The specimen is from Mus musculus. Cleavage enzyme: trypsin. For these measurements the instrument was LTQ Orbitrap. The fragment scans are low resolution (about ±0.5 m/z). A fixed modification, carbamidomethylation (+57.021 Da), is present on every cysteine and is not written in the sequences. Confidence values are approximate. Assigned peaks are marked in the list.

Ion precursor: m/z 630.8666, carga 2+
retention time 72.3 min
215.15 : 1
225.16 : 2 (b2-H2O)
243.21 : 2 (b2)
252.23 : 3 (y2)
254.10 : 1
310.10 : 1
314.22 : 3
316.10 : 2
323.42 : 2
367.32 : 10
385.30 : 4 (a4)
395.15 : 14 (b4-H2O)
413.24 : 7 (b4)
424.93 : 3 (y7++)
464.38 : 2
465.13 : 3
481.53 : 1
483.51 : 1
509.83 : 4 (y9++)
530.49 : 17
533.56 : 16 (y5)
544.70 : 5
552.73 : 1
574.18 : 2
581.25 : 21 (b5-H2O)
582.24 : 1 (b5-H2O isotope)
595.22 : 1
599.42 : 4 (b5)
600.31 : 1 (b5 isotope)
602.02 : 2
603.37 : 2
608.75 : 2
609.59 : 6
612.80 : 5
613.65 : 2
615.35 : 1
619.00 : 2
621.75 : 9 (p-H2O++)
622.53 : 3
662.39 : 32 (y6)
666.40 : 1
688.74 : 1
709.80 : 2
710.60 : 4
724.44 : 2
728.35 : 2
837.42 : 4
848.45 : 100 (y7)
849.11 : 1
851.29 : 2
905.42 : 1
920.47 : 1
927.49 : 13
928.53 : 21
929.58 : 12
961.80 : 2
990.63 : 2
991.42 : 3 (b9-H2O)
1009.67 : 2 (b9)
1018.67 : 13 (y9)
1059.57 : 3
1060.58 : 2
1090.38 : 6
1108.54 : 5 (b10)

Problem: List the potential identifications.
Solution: ELGIWEPLAVK[+6.0201] - near certain

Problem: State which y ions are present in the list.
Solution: y2, y5, y6, y7 and y9.

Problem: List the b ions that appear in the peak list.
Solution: b2, b4, b5, b9 and b10.

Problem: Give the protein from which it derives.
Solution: T-complex protein 1 subunit gamma (Cct3, P80318), residues 492 to 502.

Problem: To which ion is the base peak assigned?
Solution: Peak at m/z 848.45, assigned y7: the last 7 residues (WEPLAVK), charge 1+.